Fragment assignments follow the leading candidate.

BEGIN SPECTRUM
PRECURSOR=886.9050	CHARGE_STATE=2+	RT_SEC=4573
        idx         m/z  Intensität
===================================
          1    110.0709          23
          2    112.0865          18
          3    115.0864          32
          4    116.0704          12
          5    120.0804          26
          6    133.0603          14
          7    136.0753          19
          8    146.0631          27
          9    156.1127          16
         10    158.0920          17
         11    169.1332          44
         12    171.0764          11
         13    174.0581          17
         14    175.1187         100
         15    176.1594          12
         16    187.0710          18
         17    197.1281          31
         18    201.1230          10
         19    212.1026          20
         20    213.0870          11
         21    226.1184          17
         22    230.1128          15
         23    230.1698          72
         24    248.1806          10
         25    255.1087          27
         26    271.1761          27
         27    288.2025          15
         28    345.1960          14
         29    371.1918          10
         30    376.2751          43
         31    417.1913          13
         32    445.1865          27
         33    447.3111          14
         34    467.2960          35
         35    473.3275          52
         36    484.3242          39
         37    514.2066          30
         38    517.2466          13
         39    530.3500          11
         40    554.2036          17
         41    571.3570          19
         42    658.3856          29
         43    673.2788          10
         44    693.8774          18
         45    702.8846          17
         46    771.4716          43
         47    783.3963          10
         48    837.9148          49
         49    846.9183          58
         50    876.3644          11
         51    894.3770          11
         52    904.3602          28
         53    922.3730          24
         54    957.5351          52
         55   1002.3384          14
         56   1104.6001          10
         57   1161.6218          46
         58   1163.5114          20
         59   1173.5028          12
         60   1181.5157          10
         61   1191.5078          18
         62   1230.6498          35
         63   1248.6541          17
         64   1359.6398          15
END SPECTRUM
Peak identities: 112.0865: Imm-R-NH3 | 120.0804: Imm-F | 146.0631: a1 | 158.0920: y1-NH3 | 169.1332: int(PV-CO) | 174.0581: b1 | 175.1187: y1 | 187.0710: int(GE) | 197.1281: int(PV) | 201.1230: int(IS) | 271.1761: y2-NH3 | 288.2025: y2 | 371.1918: int(SSPV) | 417.1913: a3 | 445.1865: b3 | 467.2960: y4-NH3 | 484.3242: y4 | 514.2066: b4-H3PO4 | 571.3570: y5 | 658.3856: y6 | 693.8774: y13-H3PO4^2 | 771.4716: y7 | 837.9148: prec-H3PO4^2 | 904.3602: b8-H3PO4 | 957.5351: y9 | 1002.3384: b8 | 1104.6001: y10 | 1161.6218: y11 | 1191.5078: b11-H3PO4 | 1230.6498: y12-H3PO4
Possible identities: {"[+42.0106]-MDRS[+79.9663]GFGEISSPVIR": "high, 99%"}
Chemical formula: C72H118N21O27PS; Error: -0.6 ppm; Backbone bonds with an ion: 11 of 14; Source protein: Nuclear pore complex protein Nup107 (NUP107, P57740); Organism: Homo sapiens; Stretches of unproven order: D2-R3, G7-E8, P12-V13

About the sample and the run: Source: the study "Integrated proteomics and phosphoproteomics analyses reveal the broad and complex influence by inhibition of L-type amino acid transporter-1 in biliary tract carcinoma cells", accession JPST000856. Organism(s): Homo sapiens. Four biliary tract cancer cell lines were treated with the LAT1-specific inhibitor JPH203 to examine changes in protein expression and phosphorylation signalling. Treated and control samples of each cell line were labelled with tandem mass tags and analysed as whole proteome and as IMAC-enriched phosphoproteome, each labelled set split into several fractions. Experimental condition: strain: KKU-213; material: biliary tract cancer cells; extract: IMAC phosphopeptide enrichment. The proteins underwent trypsin digestion. The spectra were recorded on Q Exactive.